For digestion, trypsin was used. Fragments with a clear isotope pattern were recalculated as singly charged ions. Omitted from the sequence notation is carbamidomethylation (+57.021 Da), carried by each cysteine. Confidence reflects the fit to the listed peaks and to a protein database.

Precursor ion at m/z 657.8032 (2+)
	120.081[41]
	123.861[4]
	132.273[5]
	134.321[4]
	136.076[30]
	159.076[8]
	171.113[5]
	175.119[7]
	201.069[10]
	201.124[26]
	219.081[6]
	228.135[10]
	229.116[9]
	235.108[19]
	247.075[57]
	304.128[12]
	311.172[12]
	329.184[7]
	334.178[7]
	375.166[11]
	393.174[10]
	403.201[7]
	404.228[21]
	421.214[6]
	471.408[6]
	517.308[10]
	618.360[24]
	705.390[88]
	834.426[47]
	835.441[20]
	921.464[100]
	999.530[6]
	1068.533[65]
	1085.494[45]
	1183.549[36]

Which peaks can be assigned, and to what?
y1 at 175.12 | y3 at 404.23 | y4 at 517.31 | y5 at 618.36 | y6 at 705.39 | y7 at 834.43 | y8 at 921.46 | y9 at 1068.53 | y10 at 1183.55 | b2 at 247.08 | a2 at 219.08 | int FS at 235.11 | imm F at 120.08

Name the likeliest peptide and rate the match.
MDFSESTITQR
Conf.: 0.99

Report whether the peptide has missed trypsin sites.
None.

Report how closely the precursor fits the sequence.
m/z calculated: 657.8034. Resulting error: -0.2 ppm.